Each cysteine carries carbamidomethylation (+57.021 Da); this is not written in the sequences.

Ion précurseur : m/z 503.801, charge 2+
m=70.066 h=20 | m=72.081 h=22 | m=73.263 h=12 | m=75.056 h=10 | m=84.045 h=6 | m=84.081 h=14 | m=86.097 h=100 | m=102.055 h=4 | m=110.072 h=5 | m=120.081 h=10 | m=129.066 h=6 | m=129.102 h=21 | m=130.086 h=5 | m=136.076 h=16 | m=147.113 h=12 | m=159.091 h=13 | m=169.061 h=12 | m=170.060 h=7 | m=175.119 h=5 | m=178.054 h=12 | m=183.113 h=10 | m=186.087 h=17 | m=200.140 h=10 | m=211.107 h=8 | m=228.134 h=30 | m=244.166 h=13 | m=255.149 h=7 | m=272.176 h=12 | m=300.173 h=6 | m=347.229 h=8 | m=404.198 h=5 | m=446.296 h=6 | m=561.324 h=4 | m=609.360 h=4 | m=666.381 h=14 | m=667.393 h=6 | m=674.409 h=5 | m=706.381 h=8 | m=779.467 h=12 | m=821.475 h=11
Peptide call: LNLGYVSLK [99%]
PTMs: none
Molecular formula: C47H79N11O13
Backbone bonds with an ion: 6 of 8
Protein's organism: Nematostella vectensis
Measured neutral mass: 1005.587 Da
Residues the ladder does not order: L1-N2, S7-L8
Peak assignments:
ion	m/z
y1+	147.113
y3+	347.229
y4+	446.296
y5+	609.360
y6+	666.381
y7+	779.467
b2+	228.134
y1-H2O+	129.102
y1-NH3+	130.086
b2-NH3+	211.107
a2+	200.140
V immonium	72.081
K-NH3 immonium	84.081
L/I immonium	86.097
Y immonium	136.076

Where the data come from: Derived from Nematostella vectensis. The digest was prepared with trypsin. For these measurements the instrument was Q Exactive and fragmentation was done by HCD.